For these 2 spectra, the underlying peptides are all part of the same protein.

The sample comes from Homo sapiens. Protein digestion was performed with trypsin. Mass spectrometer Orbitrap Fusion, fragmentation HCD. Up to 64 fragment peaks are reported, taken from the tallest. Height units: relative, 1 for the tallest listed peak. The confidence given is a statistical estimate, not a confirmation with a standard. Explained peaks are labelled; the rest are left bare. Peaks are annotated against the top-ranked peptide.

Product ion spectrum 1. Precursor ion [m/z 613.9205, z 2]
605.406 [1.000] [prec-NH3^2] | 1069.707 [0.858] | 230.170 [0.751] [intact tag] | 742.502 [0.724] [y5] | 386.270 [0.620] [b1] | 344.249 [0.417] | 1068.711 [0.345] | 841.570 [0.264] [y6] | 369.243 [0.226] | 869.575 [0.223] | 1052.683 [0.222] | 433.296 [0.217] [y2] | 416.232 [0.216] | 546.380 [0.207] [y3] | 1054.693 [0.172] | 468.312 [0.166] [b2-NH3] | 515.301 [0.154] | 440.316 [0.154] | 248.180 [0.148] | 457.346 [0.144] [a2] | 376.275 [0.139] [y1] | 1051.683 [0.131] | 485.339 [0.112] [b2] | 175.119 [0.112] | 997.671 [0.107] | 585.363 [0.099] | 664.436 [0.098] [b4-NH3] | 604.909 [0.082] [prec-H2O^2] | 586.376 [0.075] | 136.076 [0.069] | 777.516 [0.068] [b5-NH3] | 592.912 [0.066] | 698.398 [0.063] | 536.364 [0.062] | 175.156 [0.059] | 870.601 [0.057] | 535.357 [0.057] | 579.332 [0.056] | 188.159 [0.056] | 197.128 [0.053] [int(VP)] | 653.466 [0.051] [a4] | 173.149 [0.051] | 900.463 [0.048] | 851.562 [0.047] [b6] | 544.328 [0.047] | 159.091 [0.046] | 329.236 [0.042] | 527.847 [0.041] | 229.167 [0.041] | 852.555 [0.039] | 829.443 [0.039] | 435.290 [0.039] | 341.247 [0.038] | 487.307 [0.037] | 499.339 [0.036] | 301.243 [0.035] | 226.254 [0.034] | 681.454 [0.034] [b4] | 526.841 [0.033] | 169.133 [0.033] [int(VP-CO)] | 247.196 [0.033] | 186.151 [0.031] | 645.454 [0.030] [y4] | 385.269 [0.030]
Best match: (tmt)-RVPVLGK(tmt) - secure, 99%

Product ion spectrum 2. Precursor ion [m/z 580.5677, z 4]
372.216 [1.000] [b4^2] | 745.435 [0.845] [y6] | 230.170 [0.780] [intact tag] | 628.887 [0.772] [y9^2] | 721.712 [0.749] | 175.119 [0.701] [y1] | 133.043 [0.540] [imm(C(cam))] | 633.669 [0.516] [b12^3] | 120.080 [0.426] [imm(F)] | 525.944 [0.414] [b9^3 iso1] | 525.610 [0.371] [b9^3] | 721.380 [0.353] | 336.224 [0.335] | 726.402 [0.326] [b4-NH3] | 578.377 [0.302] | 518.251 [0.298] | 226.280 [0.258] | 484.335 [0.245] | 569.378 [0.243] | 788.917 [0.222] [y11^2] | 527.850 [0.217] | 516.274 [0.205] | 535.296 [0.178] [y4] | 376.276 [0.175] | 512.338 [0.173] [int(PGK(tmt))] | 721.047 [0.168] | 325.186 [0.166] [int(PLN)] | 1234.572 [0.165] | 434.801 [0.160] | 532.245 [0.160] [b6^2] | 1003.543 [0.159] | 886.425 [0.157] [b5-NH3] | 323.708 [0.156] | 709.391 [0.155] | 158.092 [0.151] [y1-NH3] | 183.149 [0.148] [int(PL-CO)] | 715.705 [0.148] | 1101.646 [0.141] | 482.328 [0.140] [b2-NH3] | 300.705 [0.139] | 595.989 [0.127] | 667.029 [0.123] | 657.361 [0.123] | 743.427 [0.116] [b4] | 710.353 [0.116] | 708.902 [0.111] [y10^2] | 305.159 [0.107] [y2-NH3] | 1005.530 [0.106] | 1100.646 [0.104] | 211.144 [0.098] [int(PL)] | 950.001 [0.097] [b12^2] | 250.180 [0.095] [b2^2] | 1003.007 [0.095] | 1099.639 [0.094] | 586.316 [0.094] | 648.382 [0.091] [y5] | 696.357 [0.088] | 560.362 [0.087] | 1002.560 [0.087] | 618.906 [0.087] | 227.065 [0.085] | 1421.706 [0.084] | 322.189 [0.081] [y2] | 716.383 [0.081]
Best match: (tmt)-IREDC(cam)C(cam)PGK(tmt)PLNVFR - secure, 99%

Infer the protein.
Leucine--tRNA ligase, cytoplasmic (LARS1, Q9P2J5).

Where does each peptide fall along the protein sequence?
IREDCCPGKPLNVFR (1048-1062), RVPVLGK (1127-1133).

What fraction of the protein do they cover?
22 of its 1176 residues (2%).